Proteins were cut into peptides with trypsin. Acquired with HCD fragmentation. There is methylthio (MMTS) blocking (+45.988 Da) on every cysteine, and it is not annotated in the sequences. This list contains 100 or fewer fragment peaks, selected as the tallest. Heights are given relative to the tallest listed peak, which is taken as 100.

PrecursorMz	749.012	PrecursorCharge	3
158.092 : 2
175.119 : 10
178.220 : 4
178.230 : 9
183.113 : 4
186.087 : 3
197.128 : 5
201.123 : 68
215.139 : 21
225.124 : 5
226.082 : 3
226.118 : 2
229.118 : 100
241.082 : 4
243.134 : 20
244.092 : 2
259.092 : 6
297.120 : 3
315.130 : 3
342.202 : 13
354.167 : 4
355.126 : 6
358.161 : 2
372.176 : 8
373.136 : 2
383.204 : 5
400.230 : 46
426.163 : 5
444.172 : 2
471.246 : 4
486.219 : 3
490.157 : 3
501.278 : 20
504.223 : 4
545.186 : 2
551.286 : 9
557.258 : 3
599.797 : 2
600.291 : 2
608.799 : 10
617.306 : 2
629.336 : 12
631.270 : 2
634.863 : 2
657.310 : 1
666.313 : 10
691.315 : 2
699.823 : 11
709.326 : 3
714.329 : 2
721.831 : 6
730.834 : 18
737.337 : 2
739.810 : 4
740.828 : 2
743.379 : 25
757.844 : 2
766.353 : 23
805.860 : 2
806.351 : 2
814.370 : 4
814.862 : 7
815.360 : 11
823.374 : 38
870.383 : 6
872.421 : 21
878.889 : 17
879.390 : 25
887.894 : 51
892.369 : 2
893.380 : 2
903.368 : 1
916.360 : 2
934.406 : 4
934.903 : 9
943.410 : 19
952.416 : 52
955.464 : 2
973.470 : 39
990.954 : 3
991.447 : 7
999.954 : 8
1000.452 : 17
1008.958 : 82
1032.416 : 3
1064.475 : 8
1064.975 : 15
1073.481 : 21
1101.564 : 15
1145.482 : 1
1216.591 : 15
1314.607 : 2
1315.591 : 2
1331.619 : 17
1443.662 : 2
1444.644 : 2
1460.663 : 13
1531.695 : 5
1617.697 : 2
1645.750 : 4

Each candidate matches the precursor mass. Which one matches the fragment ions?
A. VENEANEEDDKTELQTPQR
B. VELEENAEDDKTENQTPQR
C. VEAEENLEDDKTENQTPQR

The answer is B, VELEENAEDDKTENQTPQR.

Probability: 99%
Marked peaks: 175.119 is y1 +R, 400.230 is y3 +PQ, 501.278 is y4 +T, 629.336 is y5 +Q, 743.379 is y6 +N, 872.421 is y7 +E, 973.470 is y8 +T, 1101.564 is y9 +K, 551.286 is y9++, 1216.591 is y10 +D, 608.799 is y10++, 1331.619 is y11 +D, 666.313 is y11++, 1460.663 is y12 +E, 730.834 is y12++, 1531.695 is y13 +A, 766.353 is y13++, 1645.750 is y14 +N, 823.374 is y14++, 887.894 is y15++ +E, 952.416 is y16++ +E, 1008.958 is y17++ +L, 1073.481 is y18++ +E, 229.118 is b2 +VE, 342.202 is b3 +L, 471.246 is b4 +E, 600.291 is b5 +E, 714.329 is b6 +N, 158.092 is y1-NH3, 383.204 is y3-NH3, 955.464 is y8-H2O, 599.797 is y10-H2O++, 657.310 is y11-H2O++, 721.831 is y12-H2O++, 757.844 is y13-NH3++, 814.370 is y14-H2O++, 814.862 is y14-NH3++, 878.889 is y15-H2O++, 879.390 is y15-NH3++, 943.410 is y16-H2O++, 999.954 is y17-H2O++, 1000.452 is y17-NH3++, 1064.475 is y18-H2O++, 1064.975 is y18-NH3++, 201.123 is a2, 186.087 is internal NA, 215.139 is internal EL-CO, 225.124 is internal EL-H2O, 226.082 is internal EN-H2O, 226.118 is internal PQ, 241.082 is internal EE-H2O, 243.134 is internal EL, 244.092 is internal EN, 259.092 is internal EE, 297.120 is internal ENA-H2O, 315.130 is internal ENA, 354.167 is internal ELE-H2O, 355.126 is internal EEN-H2O, 372.176 is internal ELE, 373.136 is internal EEN, 444.172 is internal EENA, 486.219 is internal LEEN, 815.360 is y14-NH3++ 13C